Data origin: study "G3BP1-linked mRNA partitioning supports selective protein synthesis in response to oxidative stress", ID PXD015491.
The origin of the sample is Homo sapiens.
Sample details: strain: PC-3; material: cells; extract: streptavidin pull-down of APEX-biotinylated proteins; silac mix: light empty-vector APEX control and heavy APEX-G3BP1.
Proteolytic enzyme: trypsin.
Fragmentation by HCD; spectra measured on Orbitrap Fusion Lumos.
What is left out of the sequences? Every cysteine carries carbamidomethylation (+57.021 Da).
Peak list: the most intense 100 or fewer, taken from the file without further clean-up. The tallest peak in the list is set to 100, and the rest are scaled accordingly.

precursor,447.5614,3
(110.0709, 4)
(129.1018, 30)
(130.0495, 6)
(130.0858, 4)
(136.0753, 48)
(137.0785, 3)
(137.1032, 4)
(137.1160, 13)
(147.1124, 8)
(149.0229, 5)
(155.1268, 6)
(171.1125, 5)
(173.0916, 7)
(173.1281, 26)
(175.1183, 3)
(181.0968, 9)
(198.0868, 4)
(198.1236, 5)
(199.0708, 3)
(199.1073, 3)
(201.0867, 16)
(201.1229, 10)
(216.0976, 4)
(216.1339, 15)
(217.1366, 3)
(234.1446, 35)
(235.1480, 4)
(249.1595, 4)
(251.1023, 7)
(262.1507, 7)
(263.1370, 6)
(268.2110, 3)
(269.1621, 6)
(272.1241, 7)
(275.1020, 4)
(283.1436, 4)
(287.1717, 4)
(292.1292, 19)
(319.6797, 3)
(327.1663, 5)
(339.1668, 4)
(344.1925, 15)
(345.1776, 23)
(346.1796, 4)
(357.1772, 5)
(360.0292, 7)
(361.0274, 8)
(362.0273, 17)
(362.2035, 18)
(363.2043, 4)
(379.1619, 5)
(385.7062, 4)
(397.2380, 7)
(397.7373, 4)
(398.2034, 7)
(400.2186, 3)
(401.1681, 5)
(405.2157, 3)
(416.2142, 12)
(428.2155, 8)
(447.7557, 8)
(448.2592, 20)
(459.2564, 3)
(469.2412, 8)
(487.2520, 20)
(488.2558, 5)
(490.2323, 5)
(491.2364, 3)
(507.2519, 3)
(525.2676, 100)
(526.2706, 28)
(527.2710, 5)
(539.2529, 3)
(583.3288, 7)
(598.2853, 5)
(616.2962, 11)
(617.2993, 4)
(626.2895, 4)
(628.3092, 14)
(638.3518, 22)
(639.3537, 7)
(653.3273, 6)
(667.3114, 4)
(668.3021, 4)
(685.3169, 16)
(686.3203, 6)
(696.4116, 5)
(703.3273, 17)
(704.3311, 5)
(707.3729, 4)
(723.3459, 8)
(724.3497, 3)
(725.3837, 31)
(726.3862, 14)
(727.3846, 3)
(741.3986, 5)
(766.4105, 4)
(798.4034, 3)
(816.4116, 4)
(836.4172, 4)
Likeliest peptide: SKAEAESLYQSK
Est. probability: 0.99
Formula: C57H93N15O22
Bonds covered: 10 of 11
Protein match: Keratin, type II cytoskeletal 1 (KRT1, P04264)
Residues: 365-376
Taxon: Homo sapiens
Precursor neutral mass: 1339.662 Da
Assignments:
- y1, 147.1124
- y2, 234.1446
- y3, 362.2035
- y4, 525.2676
- y4^2, 263.1370
- y5, 638.3518
- y5^2, 319.6797
- y6, 725.3837
- b2, 216.1339
- b3, 287.1717
- b4, 416.2142
- b5, 487.2520
- b6, 616.2962
- b7, 703.3273
- b8, 816.4116
- y1-H2O, 129.1018
- y1-NH3, 130.0858
- y3-H2O, 344.1925
- y3-NH3, 345.1776
- y3-NH3^2, 173.0916
- y4-H2O, 507.2519
- y6-H2O, 707.3729
- y7-H2O, 836.4172
- b2-H2O, 198.1236
- b2-NH3, 199.1073
- b3-H2O, 269.1621
- b4-H2O, 398.2034
- b5-H2O, 469.2412
- b6-H2O, 598.2853
- b7-H2O, 685.3169
- b8-H2O, 798.4034
- a5, 459.2564
- SL-CO internal, 173.1281
- QS-H2O internal, 198.0868
- AE internal, 201.0867
- SL internal, 201.1229
- QS internal, 216.0976
- AEA internal, 272.1241
- YQ internal, 292.1292
- YQS internal, 379.1619
- KAEA internal, 400.2186
- AEAE internal, 401.1681
- LYQ internal, 405.2157
- Imm-Y, 136.0753
- Imm-Y isotope, 137.0785
- b2 isotope, 217.1366
- y2 isotope, 235.1480
- y3-NH3 isotope, 346.1796
- y3 isotope, 363.2043
- b5 isotope, 488.2558
- y4 isotope, 526.2706
- y4 2nd isotope, 527.2710
- b6 isotope, 617.2993
- y5 isotope, 639.3537
- b7-H2O isotope, 686.3203
- b7 isotope, 704.3311
- y6 isotope, 726.3862
- y6 2nd isotope, 727.3846